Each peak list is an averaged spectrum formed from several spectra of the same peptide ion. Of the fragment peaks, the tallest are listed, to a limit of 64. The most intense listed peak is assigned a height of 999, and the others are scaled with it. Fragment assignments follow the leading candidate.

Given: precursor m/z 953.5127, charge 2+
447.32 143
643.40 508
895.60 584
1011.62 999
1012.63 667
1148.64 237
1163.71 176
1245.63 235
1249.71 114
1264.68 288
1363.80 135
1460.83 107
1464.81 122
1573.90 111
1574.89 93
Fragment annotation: y3 +NWK (447.32), y5 +PV (643.40), y9 (1011.62), y10 +H (1148.64), y11 +T (1249.71), y12 +N (1363.80), y13 +T (1464.81), b8 (895.60), b15 (1573.90), b12-H2O (1245.63), y9 M+1 (1012.63), b15 M+1 (1574.89)
First choice: SLQLTNTHPVATPVNWK, confident
Calculated mass: 1905.0108 Da | Stretches of unproven order: S1-L4, P9-T12, P13-V14, W16-K17

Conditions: The sample derives from Plasmodium falciparum. Fragment ions were generated by CID. The fragment scans are low resolution (about ±0.5 m/z).